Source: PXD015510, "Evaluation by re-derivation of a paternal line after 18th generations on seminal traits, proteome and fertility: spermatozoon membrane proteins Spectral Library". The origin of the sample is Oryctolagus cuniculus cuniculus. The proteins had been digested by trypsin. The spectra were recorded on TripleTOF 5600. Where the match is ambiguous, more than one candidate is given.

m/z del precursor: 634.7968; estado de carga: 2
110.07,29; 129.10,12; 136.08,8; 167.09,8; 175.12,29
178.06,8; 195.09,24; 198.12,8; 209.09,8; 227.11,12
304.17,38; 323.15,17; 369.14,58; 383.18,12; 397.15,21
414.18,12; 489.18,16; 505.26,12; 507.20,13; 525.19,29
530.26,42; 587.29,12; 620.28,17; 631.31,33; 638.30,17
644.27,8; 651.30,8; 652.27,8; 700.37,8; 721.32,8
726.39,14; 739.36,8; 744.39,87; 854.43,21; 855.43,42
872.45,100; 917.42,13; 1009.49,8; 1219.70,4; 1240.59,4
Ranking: {"SDGHQLTPEER": 0.99}
Modified residues: none
Monoisotopic mass: 1267.5793 Da
Precursor mass error: -0.2 ppm
Share of listed intensity explained: 68%
Bonds covered: 7 of 10
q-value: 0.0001
Observed mass: 1267.579 Da
Assigned peaks: 175.12 -> y1, 304.17 -> y2, 530.26 -> y4, 631.31 -> y5, 744.39 -> y6, 872.45 -> y7, 1009.49 -> y8, 505.26 -> y8²⁺, 397.15 -> b4, 638.30 -> b6, 726.39 -> y6-H2O, 854.43 -> y7-H2O, 855.43 -> y7-NH3, 507.20 -> b5-H2O, 620.28 -> b6-H2O, 721.32 -> b7-H2O, 195.09 -> int(GH), 323.15 -> int(GHQ), 110.07 -> H immonium